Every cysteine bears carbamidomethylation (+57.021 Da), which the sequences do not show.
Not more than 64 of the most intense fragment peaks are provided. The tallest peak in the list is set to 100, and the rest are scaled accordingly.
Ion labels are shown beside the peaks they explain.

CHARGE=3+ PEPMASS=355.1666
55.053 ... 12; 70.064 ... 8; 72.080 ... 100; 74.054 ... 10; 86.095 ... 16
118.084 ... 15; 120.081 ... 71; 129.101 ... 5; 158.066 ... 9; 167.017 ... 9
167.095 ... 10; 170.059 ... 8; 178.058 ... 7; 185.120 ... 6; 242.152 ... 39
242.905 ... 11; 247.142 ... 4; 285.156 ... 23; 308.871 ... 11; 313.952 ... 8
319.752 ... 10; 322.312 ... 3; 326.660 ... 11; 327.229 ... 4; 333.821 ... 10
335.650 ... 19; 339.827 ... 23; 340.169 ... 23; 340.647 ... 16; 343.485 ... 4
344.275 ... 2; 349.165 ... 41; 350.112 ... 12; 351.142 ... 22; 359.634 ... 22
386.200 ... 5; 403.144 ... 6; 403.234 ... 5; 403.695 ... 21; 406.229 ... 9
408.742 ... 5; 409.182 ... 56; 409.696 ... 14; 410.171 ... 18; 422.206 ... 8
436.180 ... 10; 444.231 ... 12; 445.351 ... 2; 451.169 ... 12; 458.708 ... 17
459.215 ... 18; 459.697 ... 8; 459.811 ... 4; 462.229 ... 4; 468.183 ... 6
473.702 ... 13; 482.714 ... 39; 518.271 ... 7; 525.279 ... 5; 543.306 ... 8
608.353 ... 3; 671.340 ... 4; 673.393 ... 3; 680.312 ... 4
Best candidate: unknown
Neutral mass: 1062.478 Da

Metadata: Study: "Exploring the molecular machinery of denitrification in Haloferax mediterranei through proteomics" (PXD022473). The sample was prepared from Haloferax mediterranei ATCC 33500. Membrane pellet solubilised with Triton X-100, enriched by DEAE-Sepharose then Q-Sepharose; TCA precipitation, reduction, alkylation, trypsin in-solution digestion, C18 desalting; Agilent 1290 LC with AdvanceBio peptide mapping column, 6550 QTOF, positive ESI, Auto MS/MS top 20. Sample details: strain: R-4 (ATCC 33500); material: membrane fraction (detergent micelles); genotype: wild type; treatment: anaerobic with 50 mM nitrate (denitrifying); time: 6 days anaerobic incubation; medium: 20% salt water with 0.5% yeast extract; extract: Triton X-100 solubilised membrane proteins; method: reversed-phase peptide LC, positive ESI QTOF, Auto MS/MS. Protease: trypsin. Which fragmentation method? CID.